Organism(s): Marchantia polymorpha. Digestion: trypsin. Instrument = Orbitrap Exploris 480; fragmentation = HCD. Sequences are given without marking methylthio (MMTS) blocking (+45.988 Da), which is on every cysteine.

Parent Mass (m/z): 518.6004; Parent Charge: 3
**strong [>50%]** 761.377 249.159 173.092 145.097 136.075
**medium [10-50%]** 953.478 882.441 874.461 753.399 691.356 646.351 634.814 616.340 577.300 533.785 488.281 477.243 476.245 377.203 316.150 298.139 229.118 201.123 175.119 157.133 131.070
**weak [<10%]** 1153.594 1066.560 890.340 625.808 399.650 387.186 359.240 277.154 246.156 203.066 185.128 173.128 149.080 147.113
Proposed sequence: TALDSLAEHQEIAR
Confidence in the match: 0.99
Elemental formula: C65H108N20O24 | Calculated mass: 1552.7845 Da | From protein: Ribonuclease (AXG93_1027s1120, A0A176W327) | Precursor neutral mass: 1552.779 Da | Residues the ladder does not order: T1-A2
Labelled peaks: 145.097 -> a2+, 157.133 -> internal AL-CO, 173.092 -> b2+, 173.128 -> internal SL-CO, 175.119 -> y1+, 185.128 -> internal AL, 201.123 -> internal SL, 203.066 -> internal DS, 229.118 -> internal LD, 246.156 -> y2+, 298.139 -> internal LDS-H2O, 316.150 -> internal LDS, 359.240 -> y3+, 377.203 -> y6++, 387.186 -> internal ALDS, 477.243 -> y8++, 488.281 -> y4+, 533.785 -> y9++, 577.300 -> y10++, 616.340 -> y5+, 625.808 -> y11-H2O++, 634.814 -> y11++, 691.356 -> y12++, 753.399 -> y6+, 882.441 -> y7+, 953.478 -> y8+, 1066.560 -> y9+, 1153.594 -> y10+
Further peaks fit a co-eluting peptide: YLDGLTAER, charge 2, m/z 519.27; its peaks: 277.154 -> b2+, 476.245 -> y4+, 646.351 -> y6+, 761.377 -> y7+, 874.461 -> y8+